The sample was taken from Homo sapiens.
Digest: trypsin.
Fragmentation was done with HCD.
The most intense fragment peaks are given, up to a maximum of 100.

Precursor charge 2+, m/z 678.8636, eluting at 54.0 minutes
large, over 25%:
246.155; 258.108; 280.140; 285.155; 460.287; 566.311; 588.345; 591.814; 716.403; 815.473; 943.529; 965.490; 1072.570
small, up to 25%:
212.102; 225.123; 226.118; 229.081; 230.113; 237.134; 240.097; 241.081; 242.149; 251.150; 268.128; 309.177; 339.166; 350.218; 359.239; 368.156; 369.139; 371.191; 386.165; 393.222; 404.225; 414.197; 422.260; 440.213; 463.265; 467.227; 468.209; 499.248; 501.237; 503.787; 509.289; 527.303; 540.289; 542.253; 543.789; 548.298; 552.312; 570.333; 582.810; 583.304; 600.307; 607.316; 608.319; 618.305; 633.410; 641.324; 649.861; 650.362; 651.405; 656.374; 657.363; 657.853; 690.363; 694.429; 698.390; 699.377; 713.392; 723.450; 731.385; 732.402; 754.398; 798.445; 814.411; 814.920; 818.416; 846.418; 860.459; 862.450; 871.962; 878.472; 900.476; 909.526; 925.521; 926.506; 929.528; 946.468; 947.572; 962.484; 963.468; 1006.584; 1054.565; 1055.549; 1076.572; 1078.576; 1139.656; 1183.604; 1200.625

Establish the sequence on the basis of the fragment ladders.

Precursor neutral mass is 1355.713 Da (m/z 678.8636, charge state 2+).

y ions read from the C-terminal end; the starting point is water plus a proton (19.018):
y2 246.155: +227.137 = maybe A + R, or L/I + N, or Q + V; order not shown
y3 359.239: +113.084 = L/I
y4 460.287: +101.048 = T
y5 588.345: +128.058 = Q
y6 716.403: +128.058 = Q
y7 815.473: +99.070 = V
y8 943.529: +128.056 = Q
y9 1072.570: +129.041 = E
y10 1200.625: +128.055 = Q
From the final y ion to the full peptide (MH+): 156.09 = maybe R, or G + V; order not shown

The b-ion series, read from the N-terminus, with a start of 1.007 (one proton):
b2 285.155: +284.148 = maybe Q + R; order not shown
b3 414.197: +129.042 = E
b4 542.253: +128.056 = Q
b5 641.324: +99.071 = V

Partial sequence: <gap 156.09>QEQVQQTL<gap 227.137>. Mass does not tell L from I, so L stands for either.

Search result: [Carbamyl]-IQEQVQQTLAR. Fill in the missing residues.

[Carbamyl]-I accounts for the 156.09 gap (calc. 156.090).
AR accounts for the 227.137 gap (calc. 227.138).
Its calculated mass is 1355.716 Da, and the precursor gives 1355.713.

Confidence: 99%
Peak annotations: 246.155 = y2+, 359.239 = y3+, 460.287 = y4+, 588.345 = y5+, 716.403 = y6+, 815.473 = y7+, 943.529 = y8+, 1072.570 = y9+, 1200.625 = y10+, 285.155 = b2+, 414.197 = b3+, 542.253 = b4+, 641.324 = b5+, 570.333 = y5-H2O+, 698.390 = y6-H2O+, 699.377 = y6-NH3+, 798.445 = y7-NH3+, 925.521 = y8-H2O+, 926.506 = y8-NH3+, 463.265 = y8-H2O++, 1054.565 = y9-H2O+, 1055.549 = y9-NH3+, 1183.604 = y10-NH3+, 591.814 = y10-H2O++, 268.128 = b2-NH3+, 212.102 = int QT-H2O, 230.113 = int QT, 240.097 = int QE-H2O, 258.108 = int QE, 368.156 = int QEQ-H2O, 386.165 = int QEQ